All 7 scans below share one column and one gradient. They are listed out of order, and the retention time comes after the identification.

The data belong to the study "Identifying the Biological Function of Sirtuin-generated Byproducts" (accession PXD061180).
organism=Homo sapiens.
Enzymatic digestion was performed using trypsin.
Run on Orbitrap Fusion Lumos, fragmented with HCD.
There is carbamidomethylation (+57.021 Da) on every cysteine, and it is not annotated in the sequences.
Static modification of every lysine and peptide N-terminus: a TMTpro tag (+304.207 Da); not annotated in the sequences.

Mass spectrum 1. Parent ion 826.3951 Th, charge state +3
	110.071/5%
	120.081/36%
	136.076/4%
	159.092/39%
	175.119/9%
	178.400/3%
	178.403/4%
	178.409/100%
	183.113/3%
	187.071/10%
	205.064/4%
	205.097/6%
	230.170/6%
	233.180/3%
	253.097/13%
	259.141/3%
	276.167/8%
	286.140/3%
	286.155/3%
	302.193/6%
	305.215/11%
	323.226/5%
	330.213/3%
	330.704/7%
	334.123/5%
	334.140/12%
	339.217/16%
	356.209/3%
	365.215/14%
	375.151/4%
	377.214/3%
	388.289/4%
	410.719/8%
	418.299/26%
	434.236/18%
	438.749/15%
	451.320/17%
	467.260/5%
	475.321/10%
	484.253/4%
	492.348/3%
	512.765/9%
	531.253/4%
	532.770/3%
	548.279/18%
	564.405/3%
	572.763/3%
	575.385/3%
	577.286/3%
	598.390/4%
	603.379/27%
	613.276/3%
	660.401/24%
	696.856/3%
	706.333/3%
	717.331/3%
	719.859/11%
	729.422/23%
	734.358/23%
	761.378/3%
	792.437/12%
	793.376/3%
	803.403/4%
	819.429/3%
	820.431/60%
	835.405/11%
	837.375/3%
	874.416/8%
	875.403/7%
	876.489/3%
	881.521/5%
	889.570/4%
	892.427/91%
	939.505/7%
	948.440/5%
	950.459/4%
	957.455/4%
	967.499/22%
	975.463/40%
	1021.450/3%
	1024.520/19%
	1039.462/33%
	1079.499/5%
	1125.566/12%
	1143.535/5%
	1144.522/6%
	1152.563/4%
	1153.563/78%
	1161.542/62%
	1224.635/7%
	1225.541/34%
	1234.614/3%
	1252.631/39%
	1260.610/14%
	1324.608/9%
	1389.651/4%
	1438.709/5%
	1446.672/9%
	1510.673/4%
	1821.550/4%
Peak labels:
y(1)	175.12
y(2)	276.17
y(3)	377.21
y(4)	434.24
y(5)	548.28
y(6)	734.36
y(7)	835.41
y(8)	892.43
y(9)	1039.46
y(10)	1225.54
y(10)^2	613.28
y(11)	1324.61
y(13)	1510.67
b(1)	418.30
b(2)	475.32
b(3)	603.38
b(4)	660.40
b(5)	820.43
b(6)	967.50
b(7)	1024.52
b(8)	1153.56
b(9)	1252.63
b(10)	1438.71
y(2)-NH3	259.14
y(5)-NH3	531.25
y(6)-NH3	717.33
y(8)-H2O	874.42
y(8)-NH3	875.40
y(9)-CH4SO	975.46
y(9)-H2O	1021.45
y(10)-CH4SO	1161.54
y(11)-CH4SO	1260.61
y(12)-CH4SO	1389.65
y(13)-CH4SO	1446.67
b(5)-NH3	803.40
b(9)-H2O	1234.61
a(3)	575.39
a(5)	792.44
a(6)	939.51
a(8)	1125.57
a(9)	1224.64
int GE	187.07
int M(ox)G	205.06
int FG	205.10
int GEV	286.14
int VW	286.16
int WM(ox)	334.12
int FGE	334.14
F immonium	120.08
W immonium	159.09
intact tag	305.22
Suggested sequence: LGQGCFGEVWM(ox)GTWNGTTR
Conf.: 0.99
Next best: none found
Elution time: 69.8 minutes

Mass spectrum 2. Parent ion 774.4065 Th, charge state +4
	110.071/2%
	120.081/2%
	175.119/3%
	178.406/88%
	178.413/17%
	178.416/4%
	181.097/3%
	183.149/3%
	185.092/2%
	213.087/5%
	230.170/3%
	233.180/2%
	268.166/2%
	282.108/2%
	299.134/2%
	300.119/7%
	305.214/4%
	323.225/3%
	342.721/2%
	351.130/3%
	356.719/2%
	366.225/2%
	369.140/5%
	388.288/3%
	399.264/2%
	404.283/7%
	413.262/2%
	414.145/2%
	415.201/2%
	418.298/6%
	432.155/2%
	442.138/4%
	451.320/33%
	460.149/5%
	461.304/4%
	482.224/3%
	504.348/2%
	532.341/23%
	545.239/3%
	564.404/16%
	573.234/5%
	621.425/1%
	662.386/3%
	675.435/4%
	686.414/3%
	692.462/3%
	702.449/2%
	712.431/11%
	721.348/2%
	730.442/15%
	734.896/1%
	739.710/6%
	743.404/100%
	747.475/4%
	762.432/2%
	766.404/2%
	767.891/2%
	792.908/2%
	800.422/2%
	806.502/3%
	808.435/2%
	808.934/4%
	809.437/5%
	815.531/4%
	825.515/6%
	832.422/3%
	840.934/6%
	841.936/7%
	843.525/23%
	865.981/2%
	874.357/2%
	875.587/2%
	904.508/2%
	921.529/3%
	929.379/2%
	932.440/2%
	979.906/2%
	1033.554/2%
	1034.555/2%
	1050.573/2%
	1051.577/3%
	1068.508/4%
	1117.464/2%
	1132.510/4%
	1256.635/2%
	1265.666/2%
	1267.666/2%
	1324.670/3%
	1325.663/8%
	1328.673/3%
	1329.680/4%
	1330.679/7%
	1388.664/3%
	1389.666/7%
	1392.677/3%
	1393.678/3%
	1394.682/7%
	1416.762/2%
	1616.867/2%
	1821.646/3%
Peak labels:
y(1)	451.32
y(2)	564.40
y(3)	692.46
y(4)	806.50
y(5)	921.53
y(6)	1050.57
y(8)	1265.67
b(1)	404.28
b(2)	461.30
b(3)	532.34
b(5)	730.44
b(6)	843.53
y(3)-NH3	675.44
y(5)-NH3	904.51
y(6)-NH3	1033.55
y(9)-H2O	1394.68
b(5)-H2O	712.43
b(6)-H2O	825.52
a(3)	504.35
a(5)	702.45
a(6)	815.53
int PLG	268.17
int PDS-H2O	282.11
int PDS	300.12
int PLGM(ox)	415.20
int PDSC	460.15
int PDSCL	573.23
intact tag	305.21
y(6)-NH3 iso1	1034.56
Suggested sequence: VGAPTIPDSCLPLGM(ox)SQEDNQLK
Conf.: 0.99
Next best: none found
Elution time: 69.6 minutes

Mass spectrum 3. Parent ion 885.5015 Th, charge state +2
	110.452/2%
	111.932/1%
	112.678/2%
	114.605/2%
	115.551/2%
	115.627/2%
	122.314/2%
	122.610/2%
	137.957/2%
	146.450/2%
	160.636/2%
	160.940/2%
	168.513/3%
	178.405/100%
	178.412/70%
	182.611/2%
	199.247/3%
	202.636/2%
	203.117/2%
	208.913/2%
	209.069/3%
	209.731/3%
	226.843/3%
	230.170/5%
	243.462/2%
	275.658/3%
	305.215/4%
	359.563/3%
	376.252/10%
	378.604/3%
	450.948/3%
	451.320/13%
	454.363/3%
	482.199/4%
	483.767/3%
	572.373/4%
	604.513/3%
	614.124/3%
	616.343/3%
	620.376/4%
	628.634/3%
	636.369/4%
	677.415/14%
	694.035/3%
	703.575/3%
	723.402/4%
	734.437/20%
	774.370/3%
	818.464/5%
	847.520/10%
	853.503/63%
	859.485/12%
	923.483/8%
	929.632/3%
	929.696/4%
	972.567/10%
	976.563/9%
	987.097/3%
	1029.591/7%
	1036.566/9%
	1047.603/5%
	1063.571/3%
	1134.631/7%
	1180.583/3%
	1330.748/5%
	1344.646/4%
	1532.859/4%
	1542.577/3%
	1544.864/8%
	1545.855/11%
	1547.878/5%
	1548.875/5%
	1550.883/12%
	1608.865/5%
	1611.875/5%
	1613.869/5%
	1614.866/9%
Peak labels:
y(1)	451.32
y(3)	677.42
y(4)	734.44
y(5)	847.52
y(6)	976.56
y(7)	1047.60
y(8)	1134.63
b(1)	376.25
b(3)	636.37
b(4)	723.40
b(6)	923.48
b(7)	1036.57
y(7)-H2O	1029.59
y(10)-CH4SO	1330.75
b(3)-CH4SO	572.37
b(6)-CH4SO	859.49
b(7)-CH4SO	972.57
parent-CH4SO^2	853.50
intact tag	305.22
Suggested sequence: AM(ox)LSAELGPEK
Conf.: 0.99
Next best: none found
Elution time: 35.7 minutes

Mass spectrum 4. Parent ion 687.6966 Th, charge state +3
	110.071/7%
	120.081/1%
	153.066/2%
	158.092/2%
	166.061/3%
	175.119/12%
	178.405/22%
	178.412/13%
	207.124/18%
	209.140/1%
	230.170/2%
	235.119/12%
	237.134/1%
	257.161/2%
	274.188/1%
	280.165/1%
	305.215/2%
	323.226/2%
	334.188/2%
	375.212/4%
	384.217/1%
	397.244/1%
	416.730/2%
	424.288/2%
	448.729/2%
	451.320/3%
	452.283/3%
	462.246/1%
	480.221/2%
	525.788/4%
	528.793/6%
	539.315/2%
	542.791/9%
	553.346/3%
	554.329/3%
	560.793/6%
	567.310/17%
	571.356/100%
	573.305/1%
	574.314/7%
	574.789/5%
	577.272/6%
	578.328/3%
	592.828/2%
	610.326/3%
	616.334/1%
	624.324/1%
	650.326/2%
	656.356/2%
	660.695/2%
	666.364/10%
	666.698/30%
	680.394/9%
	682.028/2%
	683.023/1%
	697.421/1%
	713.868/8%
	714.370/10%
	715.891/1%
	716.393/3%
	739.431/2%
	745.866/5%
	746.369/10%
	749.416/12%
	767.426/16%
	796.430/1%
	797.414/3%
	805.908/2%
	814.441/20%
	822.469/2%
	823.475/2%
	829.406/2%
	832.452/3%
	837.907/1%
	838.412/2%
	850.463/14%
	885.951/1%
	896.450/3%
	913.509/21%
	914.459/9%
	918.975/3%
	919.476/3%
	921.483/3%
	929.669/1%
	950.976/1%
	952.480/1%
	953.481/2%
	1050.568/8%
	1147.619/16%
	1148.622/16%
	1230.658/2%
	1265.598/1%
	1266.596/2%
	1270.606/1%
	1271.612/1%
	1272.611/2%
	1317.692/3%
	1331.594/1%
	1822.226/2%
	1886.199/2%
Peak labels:
y(1)	175.12
y(2)	274.19
y(5)	571.36
y(7)	814.44
y(8)	913.51
y(9)	1050.57
y(9)^2	525.79
y(10)	1147.62
y(10)^2	574.31
b(1)	452.28
b(2)	567.31
b(3)	680.39
b(4)	767.43
b(5)	914.46
b(7)^2	574.79
b(8)^2	624.32
b(10)^2	745.87
b(12)^2	837.91
y(1)-NH3	158.09
y(2)-NH3	257.16
y(5)-H2O	553.35
y(5)-NH3	554.33
y(7)-H2O	796.43
y(7)-NH3	797.41
y(11)-CH4SO	1230.66
y(12)-CH4SO	1317.69
b(4)-H2O	749.42
b(5)-CH4SO	850.46
b(5)-H2O	896.45
a(1)	424.29
a(2)	539.32
a(4)	739.43
parent-CH4SO^3	666.36
int PH-CO	207.12
int HV-CO	209.14
int PH	235.12
int HV	237.13
int PHV	334.19
int PSLV	397.24
int PHVQ	462.25
int HVQD	480.22
int PHVQD	577.27
H immonium	110.07
F immonium	120.08
intact tag	305.22
b(10)^2 iso1	746.37
b(12)^2 iso1	838.41
y(10) iso1	1148.62
Suggested sequence: FDLSM(ox)PHVQDPSLVR
Conf.: 0.99
Next best: none found
Elution time: 47.9 minutes

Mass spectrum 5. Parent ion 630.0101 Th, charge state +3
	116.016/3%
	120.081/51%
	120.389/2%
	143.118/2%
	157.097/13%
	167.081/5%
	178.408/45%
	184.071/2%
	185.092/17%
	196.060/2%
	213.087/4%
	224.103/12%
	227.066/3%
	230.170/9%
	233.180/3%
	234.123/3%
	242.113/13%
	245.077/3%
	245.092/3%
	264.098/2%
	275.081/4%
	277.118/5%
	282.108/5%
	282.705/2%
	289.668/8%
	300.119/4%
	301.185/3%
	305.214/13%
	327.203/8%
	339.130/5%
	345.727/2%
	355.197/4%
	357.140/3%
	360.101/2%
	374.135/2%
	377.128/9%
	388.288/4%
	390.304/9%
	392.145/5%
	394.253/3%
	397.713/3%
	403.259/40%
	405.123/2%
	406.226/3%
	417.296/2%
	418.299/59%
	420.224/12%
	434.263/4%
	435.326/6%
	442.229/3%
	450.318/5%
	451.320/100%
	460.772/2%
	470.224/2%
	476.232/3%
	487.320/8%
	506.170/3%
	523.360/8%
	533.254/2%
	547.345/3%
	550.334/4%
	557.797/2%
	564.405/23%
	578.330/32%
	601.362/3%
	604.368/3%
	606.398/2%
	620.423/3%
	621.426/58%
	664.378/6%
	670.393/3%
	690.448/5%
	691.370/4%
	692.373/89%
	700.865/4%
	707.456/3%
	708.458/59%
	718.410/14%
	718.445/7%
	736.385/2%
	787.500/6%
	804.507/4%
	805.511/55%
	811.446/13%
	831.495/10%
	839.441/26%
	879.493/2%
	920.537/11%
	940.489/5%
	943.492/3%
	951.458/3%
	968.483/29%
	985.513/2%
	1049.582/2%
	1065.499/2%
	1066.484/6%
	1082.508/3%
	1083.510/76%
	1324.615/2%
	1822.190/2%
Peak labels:
y(1)	451.32
y(2)	564.41
y(2)^2	282.71
y(3)	621.43
y(4)	708.46
y(5)	805.51
y(5)^2	403.26
y(6)	920.54
y(6)^2	460.77
y(7)	1049.58
b(1)	418.30
b(2)	578.33
b(3)	692.37
b(4)	839.44
b(5)	968.48
b(6)	1083.51
b(9)	1324.62
y(4)-H2O	690.45
y(4)-H2O^2	345.73
y(5)-H2O	787.50
y(5)-H2O^2	394.25
b(5)-NH3	951.46
b(6)-H2O	1065.50
b(6)-NH3	1066.48
a(1)	390.30
a(2)	550.33
a(3)	664.38
a(4)	811.45
a(5)	940.49
int PS-CO	157.10
int PS-H2O	167.08
int PS	185.09
int DP	213.09
int PSG-H2O	224.10
int ED-H2O	227.07
int PSG	242.11
int ED	245.08
int CN	275.08
int FE	277.12
int DPS-H2O	282.11
int DPS	300.12
int PSGL	355.20
int DPSG	357.14
int FED-H2O	374.14
int FED	392.15
F immonium	120.08
intact tag	305.21
Suggested sequence: LCNFEDPSGLK
Conf.: 0.99
Next best: none found
Elution time: 51.0 minutes

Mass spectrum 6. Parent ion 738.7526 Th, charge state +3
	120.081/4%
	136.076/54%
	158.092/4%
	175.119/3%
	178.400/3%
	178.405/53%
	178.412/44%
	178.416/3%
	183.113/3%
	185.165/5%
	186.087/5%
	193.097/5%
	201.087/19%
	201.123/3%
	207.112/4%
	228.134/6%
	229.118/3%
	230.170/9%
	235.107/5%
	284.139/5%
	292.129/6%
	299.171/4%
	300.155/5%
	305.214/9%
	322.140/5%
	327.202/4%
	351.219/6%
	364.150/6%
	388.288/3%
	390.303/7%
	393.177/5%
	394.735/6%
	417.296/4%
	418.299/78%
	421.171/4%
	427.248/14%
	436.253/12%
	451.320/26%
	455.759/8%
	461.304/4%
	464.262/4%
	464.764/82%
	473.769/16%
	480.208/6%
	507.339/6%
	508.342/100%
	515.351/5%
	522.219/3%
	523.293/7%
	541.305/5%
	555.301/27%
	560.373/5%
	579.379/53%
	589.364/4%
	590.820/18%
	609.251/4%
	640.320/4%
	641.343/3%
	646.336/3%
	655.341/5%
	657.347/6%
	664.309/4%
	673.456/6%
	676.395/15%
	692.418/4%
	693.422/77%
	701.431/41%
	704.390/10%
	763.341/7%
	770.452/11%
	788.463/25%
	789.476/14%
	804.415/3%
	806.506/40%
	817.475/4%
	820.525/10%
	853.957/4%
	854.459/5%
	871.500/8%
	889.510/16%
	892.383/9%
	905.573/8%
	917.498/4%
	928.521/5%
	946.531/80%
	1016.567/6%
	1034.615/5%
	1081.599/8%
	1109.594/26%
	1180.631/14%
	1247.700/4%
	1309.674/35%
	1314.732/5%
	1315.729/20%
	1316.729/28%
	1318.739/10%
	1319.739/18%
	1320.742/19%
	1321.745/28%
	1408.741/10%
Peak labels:
y(1)	451.32
y(2)	508.34
y(3)	579.38
y(4)	693.42
y(5)	806.51
y(6)	905.57
y(7)	1034.62
b(1)	418.30
b(2)	515.35
b(3)	701.43
b(4)	788.46
b(5)	889.51
b(6)	946.53
b(7)	1109.59
b(8)	1180.63
b(9)	1309.67
b(10)	1408.74
y(4)-NH3	676.40
y(5)-NH3	789.48
b(4)-H2O	770.45
b(5)-H2O	871.50
b(6)-H2O	928.52
a(1)	390.30
a(7)	1081.60
int NA-CO	158.09
int NA	186.09
int AE	201.09
int EV-CO	201.12
int YA-CO	207.11
int IN	228.13
int EV	229.12
int YA	235.11
int PW	284.14
int GYA	292.13
int INA	299.17
int AEV	300.16
int TGY	322.14
int VIN	327.20
int YAE	364.15
int TGYA	393.18
int GYAE	421.17
Y immonium	136.08
intact tag	305.21
Suggested sequence: LPWSTGYAEVINAGK
Conf.: 0.99
Next best: none found
Likely co-fragmented peptide: GVVLFPWQAR [z=2] - y(1) 175.12, b(2) 461.30, b(3) 560.37, y(5) 657.35, b(4) 673.46, y(6) 804.42, b(5) 820.53, y(7) 917.50, y(8) 1016.57
Elution time: 82.8 minutes

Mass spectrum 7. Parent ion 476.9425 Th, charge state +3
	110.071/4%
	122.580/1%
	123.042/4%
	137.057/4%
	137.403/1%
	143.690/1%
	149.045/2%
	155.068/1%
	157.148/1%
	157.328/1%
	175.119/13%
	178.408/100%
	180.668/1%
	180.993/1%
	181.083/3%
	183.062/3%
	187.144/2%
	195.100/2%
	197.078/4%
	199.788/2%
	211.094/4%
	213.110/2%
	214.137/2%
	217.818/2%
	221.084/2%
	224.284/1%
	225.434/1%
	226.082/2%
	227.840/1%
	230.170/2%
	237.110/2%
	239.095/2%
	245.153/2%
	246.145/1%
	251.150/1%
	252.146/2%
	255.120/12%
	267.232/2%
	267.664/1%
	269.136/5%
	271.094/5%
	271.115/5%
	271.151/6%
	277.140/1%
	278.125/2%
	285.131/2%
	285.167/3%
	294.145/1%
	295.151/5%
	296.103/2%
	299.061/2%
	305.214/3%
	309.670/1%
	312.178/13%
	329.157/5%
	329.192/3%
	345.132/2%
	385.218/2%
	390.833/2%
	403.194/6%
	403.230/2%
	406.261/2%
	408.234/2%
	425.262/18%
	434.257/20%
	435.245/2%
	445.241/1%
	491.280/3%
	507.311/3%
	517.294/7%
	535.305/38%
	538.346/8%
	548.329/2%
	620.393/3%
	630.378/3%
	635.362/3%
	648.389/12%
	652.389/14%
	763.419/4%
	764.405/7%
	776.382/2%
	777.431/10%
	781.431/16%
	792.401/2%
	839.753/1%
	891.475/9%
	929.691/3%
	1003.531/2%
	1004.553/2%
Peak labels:
y(1)	175.12
y(2)	312.18
y(3)	425.26
y(4)	538.35
y(5)	652.39
y(6)	781.43
b(1)	434.26
b(2)	535.31
b(3)	648.39
b(4)	777.43
b(5)	891.48
b(6)	1004.55
y(2)-NH3	295.15
y(3)-NH3	408.23
y(5)-NH3	635.36
y(6)-H2O	763.42
y(6)-NH3	764.41
b(2)-H2O	517.29
b(3)-H2O	630.38
a(1)	406.26
a(2)	507.31
a(3)	620.39
int LH	251.15
H immonium	110.07
intact tag	305.21
Suggested sequence: ETIENLLHR
Conf.: 0.99
Next best: none found
Elution time: 38.2 minutes